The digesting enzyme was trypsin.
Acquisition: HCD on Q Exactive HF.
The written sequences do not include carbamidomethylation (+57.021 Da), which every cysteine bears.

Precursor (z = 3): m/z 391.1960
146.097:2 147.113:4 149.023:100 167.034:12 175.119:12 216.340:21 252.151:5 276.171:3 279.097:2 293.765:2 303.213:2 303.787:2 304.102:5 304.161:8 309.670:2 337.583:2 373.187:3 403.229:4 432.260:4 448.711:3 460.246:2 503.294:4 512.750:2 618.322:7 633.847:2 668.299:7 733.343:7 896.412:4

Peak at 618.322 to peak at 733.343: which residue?
Subtraction gives 115.021, which matches the residue mass of aspartate (D) (115.027).

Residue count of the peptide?
Its length is 9 residues.

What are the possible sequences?
- FKYDDAERK [99%]

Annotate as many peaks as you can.
ion	m/z
y1	147.113
y4++	252.151
b2	276.171
y2	303.213
y3	432.260
y7++	448.711
y4	503.294
y8++	512.750
y5	618.322
y6	733.343
y7	896.412

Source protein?
Elongation factor 1-delta (EEF1D, A5D989), residues 16 to 24 (not unique: other genes encoding it, 1).

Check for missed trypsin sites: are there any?
2 missed, following K2 and R8.